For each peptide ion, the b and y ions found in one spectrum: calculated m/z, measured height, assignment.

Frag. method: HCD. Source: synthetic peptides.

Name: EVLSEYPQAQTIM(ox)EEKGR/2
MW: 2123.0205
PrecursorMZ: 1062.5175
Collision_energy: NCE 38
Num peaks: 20
175.119 128 y1
229.118 999 b2
232.140 239 y2
342.202 267 b3
360.235 435 y3
429.234 135 b4
489.278 284 y4
558.277 68 b5
618.321 261 y5
702.351 180 y12^2+
721.340 31 b6
765.356 118 y6
783.883 29 y13^2+
878.440 76 y7
979.488 157 y8
1107.546 108 y9
1178.583 170 y10
1306.642 35 y11
1403.695 322 y12
1566.758 53 y13

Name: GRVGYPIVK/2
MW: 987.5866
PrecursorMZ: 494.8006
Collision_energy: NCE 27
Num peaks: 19
147.113 546 y1
214.130 35 b2
246.181 503 y2
267.145 10 b5^2+
313.198 7 b3
315.672 999 b6^2+
359.265 12 y3
370.220 7 b4
372.214 132 b7^2+
388.239 5 y7^2+
421.748 70 b8^2+
456.318 92 y4
533.283 250 b5
619.381 7 y5
630.336 24 b6
676.403 36 y6
743.420 884 b7
775.471 53 y7
842.488 494 b8

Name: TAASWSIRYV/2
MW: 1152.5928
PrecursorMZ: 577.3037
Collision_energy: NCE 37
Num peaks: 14
118.086 12 y1
173.092 999 b2
244.129 193 b3
281.150 55 y2
331.161 35 b4
412.227 8 y6^2+
437.251 133 y3
550.335 144 y4
637.367 629 y5
823.446 379 y6
873.458 16 b8
910.478 500 y7
981.515 523 y8
1052.552 52 y9

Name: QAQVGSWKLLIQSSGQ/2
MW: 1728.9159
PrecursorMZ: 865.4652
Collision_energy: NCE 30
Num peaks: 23
147.076 946 y1
200.103 443 b2
204.098 947 y2
291.130 380 y3
328.162 999 b3
378.162 523 y4
427.230 170 b4
484.251 43 b5
506.221 434 y5
556.317 59 b10^2+
571.283 98 b6
619.305 242 y6
732.389 76 y7
757.363 110 b7
885.458 79 b8
973.568 212 y9
998.542 195 b9
1111.626 292 b10
1159.647 136 y10
1224.710 265 b11
1246.679 75 y11
1303.700 330 y12
1402.769 130 y13

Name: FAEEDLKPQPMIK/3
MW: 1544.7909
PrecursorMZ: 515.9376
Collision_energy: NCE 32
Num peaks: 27
147.113 383 y1
219.113 905 b2
244.649 12 y4^2+
260.197 291 y2
348.155 107 b3
357.204 204 y6^2+
391.237 38 y3
421.252 150 y7^2+
477.198 21 b4
477.794 153 y8^2+
488.290 682 y4
529.761 10 b9^2+
535.307 190 y9^2+
578.288 8 b10^2+
592.225 37 b5
599.829 272 y10^2+
616.349 24 y5
664.350 628 y11^2+
699.869 657 y12^2+
705.309 8 b6
713.401 999 y6
841.496 167 y7
954.581 67 y8
1058.515 8 b9
1069.607 63 y9
1198.650 28 y10
1286.609 5 b11

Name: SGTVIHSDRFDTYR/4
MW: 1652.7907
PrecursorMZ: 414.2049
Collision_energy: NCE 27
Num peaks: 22
145.061 114 b2
175.119 40 y1
246.108 19 b3
338.182 13 y2
345.177 7 b4
367.521 3 b10^3+
399.193 4 b8^2+
399.520 345 y9^3+
429.217 85 y6^2+
437.214 275 y10^3+
439.230 124 y3
470.237 182 y11^3+
486.730 46 y7^2+
503.920 232 y12^3+
522.927 384 y13^3+
530.246 591 y8^2+
554.257 20 y4
598.776 999 y9^2+
655.318 815 y10^2+
701.325 22 y5
704.852 196 y11^2+
857.426 8 y6

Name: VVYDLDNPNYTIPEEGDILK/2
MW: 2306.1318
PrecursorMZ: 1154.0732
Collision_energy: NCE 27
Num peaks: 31
147.113 19 y1
199.144 68 b2
260.197 30 y2
362.207 16 b3
373.281 18 y3
477.234 82 b4
488.308 9 y4
545.329 54 y5
590.318 48 b5
674.372 44 y6
705.345 84 b6
744.883 23 y13^2+
801.904 12 y14^2+
819.388 108 b7
900.467 999 y8
915.960 4 y16^2+
916.441 17 b8
973.473 4 y17^2+
1013.551 111 y9
1030.484 22 b9
1055.005 10 y18^2+
1114.599 148 y10
1193.547 47 b10
1294.595 16 b11
1391.705 49 y12
1407.679 23 b12
1488.758 298 y13
1602.801 56 y14
1717.828 47 y15
1830.912 8 y16
1945.939 8 y17

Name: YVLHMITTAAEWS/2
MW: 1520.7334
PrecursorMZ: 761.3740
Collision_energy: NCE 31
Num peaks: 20
106.050 33 y1
263.139 55 b2
292.129 808 y2
421.172 36 y3
480.255 42 b8^2+
492.209 12 y4
513.282 230 b4
515.773 120 b9^2+
551.292 57 b10^2+
563.246 13 y5
615.813 23 b11^2+
630.308 15 y11^2+
644.323 447 b5
708.853 67 b12^2+
757.407 507 b6
858.454 183 b7
959.502 160 b8
1030.539 331 b9
1101.576 509 b10
1230.619 999 b11

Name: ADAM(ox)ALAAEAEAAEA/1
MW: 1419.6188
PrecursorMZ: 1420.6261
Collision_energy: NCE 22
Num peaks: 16
476.181 41 b5
561.251 20 y6
589.265 157 b6
660.302 320 b7
690.294 41 y7
731.339 353 b8
761.331 80 y8
832.368 104 y9
860.382 550 b9
931.419 519 b10
945.452 60 y10
1016.490 35 y11
1060.462 699 b11
1131.499 999 b12
1202.536 888 b13
1331.578 668 b14

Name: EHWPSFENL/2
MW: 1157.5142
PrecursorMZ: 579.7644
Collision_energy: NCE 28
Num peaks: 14
132.102 621 y1
246.145 419 y2
267.109 310 b2
375.187 26 y3
392.674 22 b6^2+
453.188 999 b3
457.196 111 b7^2+
522.256 26 y4
550.241 36 b4
637.273 243 b5
706.341 44 y6
784.341 391 b6
913.384 547 b7
1027.427 289 b8

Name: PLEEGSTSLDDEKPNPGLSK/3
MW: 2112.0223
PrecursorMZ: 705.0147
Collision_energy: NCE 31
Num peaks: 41
147.113 166 y1
211.144 899 b2
234.145 492 y2
251.155 7 y5^2+
340.187 477 b3
347.229 76 y3
356.703 39 y7^2+
404.250 62 y4
420.751 120 y8^2+
469.229 240 b4
485.272 107 y9^2+
501.303 686 y5
526.251 52 b5
542.785 80 y10^2+
600.299 72 y11^2+
613.283 58 b6
615.346 75 y6
656.841 69 y12^2+
700.357 128 y13^2+
712.399 999 y7
750.881 165 y14^2+
794.397 127 y15^2+
801.362 70 b8
806.870 33 b15^2+
822.907 405 y16^2+
840.494 138 y8
883.908 27 b17^2+
887.429 349 y17^2+
914.447 24 b9
940.450 14 b18^2+
951.950 576 y18^2+
969.536 124 y9
1008.492 264 y19^2+
1029.474 51 b10
1084.563 105 y10
1199.590 198 y11
1273.543 39 b12
1312.674 76 y12
1399.706 73 y13
1500.754 40 y14
1644.807 12 y16

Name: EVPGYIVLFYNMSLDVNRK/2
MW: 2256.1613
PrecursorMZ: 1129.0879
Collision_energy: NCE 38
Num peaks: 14
147.113 78 y1
229.118 72 b2
303.214 67 y2
383.193 55 b4
516.325 999 y4
631.352 206 y5
659.340 65 b6
831.468 200 y7
962.509 228 y8
1076.552 543 y9
1239.615 683 y10
1386.683 879 y11
1499.767 557 y12
1598.836 238 y13

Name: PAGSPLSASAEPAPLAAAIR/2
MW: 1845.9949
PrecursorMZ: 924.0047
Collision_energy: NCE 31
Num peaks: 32
169.097 85 b2
175.119 55 y1
226.119 96 b3
288.203 17 y2
313.151 277 b4
359.240 26 y3
410.203 64 b5
430.277 39 y4
501.314 40 y5
523.287 92 b6
610.320 55 b7
614.398 6 y6
681.357 51 b8
711.451 141 y7
767.933 123 y16^2+
768.389 36 b9
782.488 31 y8
811.449 18 y17^2+
839.426 29 b10
879.541 999 y9
968.468 81 b11
1008.584 278 y10
1079.621 265 y11
1136.558 18 b13
1166.653 542 y12
1237.690 335 y13
1324.722 396 y14
1437.806 79 y15
1534.859 372 y16
1621.891 22 y17
1678.912 37 y18
1749.949 5 y19

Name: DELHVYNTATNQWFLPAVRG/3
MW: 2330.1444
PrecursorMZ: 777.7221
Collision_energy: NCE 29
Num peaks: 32
232.140 65 y2
245.077 36 b2
250.153 101 y5^2+
306.695 23 y6^2+
331.209 23 y3
358.161 8 b3
402.246 34 y4
436.201 7 b7^2+
473.269 7 y8^2+
486.725 66 b8^2+
495.220 133 b4
499.299 999 y5
522.243 26 b9^2+
572.767 48 b10^2+
594.288 158 b5
612.383 462 y6
629.789 54 b11^2+
693.818 207 b12^2+
757.352 83 b6
759.451 873 y7
786.857 93 b13^2+
860.392 21 b14^2+
871.394 73 b7
945.531 345 y8
972.442 76 b8
1043.479 88 b9
1073.589 43 y9
1144.527 51 b10
1187.632 28 y10
1258.570 34 b11
1288.680 15 y11
1386.628 61 b12